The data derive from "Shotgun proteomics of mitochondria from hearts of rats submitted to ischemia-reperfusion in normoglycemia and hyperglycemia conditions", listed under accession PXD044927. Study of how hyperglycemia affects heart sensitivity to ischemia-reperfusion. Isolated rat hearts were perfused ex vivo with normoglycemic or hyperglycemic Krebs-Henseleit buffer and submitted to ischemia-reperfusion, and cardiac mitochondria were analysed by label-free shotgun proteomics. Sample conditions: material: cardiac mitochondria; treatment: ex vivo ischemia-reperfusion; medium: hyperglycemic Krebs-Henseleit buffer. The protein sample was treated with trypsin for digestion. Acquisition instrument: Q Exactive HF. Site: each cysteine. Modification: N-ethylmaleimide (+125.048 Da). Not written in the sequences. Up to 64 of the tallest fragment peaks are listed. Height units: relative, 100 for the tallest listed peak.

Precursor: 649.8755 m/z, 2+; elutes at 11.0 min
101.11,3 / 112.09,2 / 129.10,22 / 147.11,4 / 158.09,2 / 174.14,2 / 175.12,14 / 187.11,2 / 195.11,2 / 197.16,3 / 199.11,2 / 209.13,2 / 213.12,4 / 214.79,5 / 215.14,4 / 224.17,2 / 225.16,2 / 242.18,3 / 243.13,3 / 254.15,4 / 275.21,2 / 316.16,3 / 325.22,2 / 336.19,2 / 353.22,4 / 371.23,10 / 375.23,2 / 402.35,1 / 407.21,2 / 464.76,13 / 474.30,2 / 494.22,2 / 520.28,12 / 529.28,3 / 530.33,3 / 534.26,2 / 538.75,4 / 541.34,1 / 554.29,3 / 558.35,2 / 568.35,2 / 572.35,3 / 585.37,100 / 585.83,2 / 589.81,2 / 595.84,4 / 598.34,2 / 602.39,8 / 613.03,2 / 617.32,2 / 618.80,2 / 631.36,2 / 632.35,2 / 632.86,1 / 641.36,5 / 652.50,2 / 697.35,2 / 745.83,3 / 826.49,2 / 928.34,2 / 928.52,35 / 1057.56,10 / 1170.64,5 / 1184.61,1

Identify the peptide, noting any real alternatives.
#1 KLEPNDKVVTR, 0.99

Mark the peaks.
585.37 (y5-NH3), 928.52 (y8), 175.12 (y1), 464.76 (y8++), 520.28 (y9-H2O++), 371.23 (b3), 1057.56 (y9), 602.39 (y5), 641.36 (p-NH3++), 1170.64 (y10), 353.22 (b3-H2O), 215.14 (int LE-CO), 554.29 (int PNDKV), 243.13 (int LE), 529.28 (y9++), 101.11 (a1), 242.18 (b2), 474.30 (y4), 224.17 (b2-H2O), 585.83 (y10++), 158.09 (y1-NH3), 375.23 (y3), 697.35 (b6), 112.09 (imm. R-NH3), 225.16 (b2-NH3)

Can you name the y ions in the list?
y1, y3, y4, y5, y8, y9 and y10.